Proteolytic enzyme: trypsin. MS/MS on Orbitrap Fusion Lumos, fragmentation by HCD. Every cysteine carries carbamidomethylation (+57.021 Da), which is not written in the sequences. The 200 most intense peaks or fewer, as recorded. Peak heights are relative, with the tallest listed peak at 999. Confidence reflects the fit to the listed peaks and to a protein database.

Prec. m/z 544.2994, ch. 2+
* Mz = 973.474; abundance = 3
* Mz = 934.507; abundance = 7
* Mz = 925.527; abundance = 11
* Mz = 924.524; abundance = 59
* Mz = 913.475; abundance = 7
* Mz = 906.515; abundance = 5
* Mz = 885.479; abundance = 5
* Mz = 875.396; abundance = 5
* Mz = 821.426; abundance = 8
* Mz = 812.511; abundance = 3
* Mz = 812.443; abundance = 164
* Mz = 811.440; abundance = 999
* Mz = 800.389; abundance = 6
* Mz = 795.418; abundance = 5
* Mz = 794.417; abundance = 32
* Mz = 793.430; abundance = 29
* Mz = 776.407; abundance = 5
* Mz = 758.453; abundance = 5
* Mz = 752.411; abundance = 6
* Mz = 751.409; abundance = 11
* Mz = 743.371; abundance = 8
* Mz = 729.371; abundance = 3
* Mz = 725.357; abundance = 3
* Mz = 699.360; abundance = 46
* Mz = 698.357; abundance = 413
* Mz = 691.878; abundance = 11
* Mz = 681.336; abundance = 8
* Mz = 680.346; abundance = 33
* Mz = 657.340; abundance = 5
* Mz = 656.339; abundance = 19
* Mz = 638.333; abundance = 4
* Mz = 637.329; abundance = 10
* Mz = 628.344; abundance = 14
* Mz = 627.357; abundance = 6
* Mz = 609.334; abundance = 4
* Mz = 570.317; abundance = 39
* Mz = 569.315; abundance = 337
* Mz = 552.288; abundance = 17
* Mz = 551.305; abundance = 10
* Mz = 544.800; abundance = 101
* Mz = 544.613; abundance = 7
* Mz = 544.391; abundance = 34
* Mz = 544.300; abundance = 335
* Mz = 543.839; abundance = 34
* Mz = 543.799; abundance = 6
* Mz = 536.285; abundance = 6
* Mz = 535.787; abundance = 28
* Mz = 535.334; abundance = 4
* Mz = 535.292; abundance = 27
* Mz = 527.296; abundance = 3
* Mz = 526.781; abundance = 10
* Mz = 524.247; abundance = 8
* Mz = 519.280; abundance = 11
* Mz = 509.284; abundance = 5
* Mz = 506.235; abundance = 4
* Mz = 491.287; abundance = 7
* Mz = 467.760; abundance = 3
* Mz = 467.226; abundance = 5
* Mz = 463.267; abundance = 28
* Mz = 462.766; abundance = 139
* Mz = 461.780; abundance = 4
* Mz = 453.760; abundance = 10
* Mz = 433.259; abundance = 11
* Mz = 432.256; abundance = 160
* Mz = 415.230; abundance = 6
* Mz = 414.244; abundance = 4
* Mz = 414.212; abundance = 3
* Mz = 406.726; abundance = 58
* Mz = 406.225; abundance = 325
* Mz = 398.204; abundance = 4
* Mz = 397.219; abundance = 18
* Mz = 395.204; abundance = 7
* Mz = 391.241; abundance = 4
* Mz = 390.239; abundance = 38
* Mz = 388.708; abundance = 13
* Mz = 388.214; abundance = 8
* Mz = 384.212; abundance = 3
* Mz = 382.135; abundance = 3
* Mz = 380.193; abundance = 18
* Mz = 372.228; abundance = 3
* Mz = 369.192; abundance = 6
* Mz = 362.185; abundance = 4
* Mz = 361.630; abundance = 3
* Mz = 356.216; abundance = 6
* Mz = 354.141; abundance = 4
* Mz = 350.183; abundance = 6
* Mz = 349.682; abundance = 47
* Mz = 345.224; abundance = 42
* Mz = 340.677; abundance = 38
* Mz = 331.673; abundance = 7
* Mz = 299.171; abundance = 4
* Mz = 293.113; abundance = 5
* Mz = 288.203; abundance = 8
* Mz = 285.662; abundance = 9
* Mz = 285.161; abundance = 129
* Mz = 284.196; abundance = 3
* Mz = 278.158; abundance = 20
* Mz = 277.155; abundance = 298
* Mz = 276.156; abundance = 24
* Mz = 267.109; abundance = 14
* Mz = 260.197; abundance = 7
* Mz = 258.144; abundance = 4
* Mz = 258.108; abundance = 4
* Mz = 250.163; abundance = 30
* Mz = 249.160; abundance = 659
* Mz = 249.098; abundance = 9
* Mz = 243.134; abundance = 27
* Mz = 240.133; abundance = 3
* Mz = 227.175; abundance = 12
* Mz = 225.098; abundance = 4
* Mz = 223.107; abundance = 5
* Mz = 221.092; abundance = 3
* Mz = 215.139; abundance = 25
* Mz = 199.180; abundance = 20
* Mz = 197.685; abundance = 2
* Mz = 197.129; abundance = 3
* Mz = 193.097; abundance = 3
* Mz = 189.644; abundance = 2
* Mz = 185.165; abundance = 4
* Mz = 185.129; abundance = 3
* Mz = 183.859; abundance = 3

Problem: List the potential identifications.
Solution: YILEHSGIR
P(correct): 99%
Other contenders: -

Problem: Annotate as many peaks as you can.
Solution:
199.180: int. IL-CO
215.139: int. LE-CO
225.098: int. HS
227.175: int. IL
240.133: int. SGI-H2O
243.134: int. LE
249.098: int. EH-H2O
249.160: a2
250.163: a2 isotope
258.144: int. SGI
267.109: int. EH
276.156: y5-H2O(2+)
277.155: b2
278.158: b2 isotope
285.161: y5(2+)
285.662: y5(2+) isotope
288.203: y2
340.677: y6-H2O(2+)
345.224: y3
349.682: y6(2+)
350.183: y6(2+) isotope
354.141: int. EHS
356.216: int. ILE
362.185: int. LEH-H2O
372.228: b3-H2O
380.193: int. LEH
390.239: b3
391.241: b3 isotope
395.204: int. HSGI
397.219: y7-H2O(2+)
406.225: y7(2+)
406.726: y7(2+) isotope
414.244: y4-H2O
415.230: y4-NH3
432.256: y4
433.259: y4 isotope
453.760: y8-H2O(2+)
462.766: y8(2+)
463.267: y8(2+) isotope
467.226: int. LEHS
491.287: a4
519.280: b4
535.292: precursor-H2O(2+)
535.787: precursor-NH3(2+)
536.285: precursor-NH3(2+) isotope
544.300: precursor(2+)
544.800: precursor(2+) isotope
551.305: y5-H2O
552.288: y5-NH3
569.315: y5
570.317: y5 isotope
628.344: a5
656.339: b5
657.340: b5 isotope
680.346: y6-H2O
681.336: y6-NH3
698.357: y6
699.360: y6 isotope
725.357: b6-H2O
743.371: b6
793.430: y7-H2O
794.417: y7-NH3
795.418: y7-NH3 isotope
800.389: b7
811.440: y7
812.443: y7 isotope
885.479: a8
906.515: y8-H2O
913.475: b8
924.524: y8
925.527: y8 isotope

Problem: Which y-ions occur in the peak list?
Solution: y2, y3, y4, y5, y6, y7 and y8.

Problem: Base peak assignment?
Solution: The ion observed at m/z 811.440 is y7. It represents the last 7 residues (LEHSGIR), charge 1+.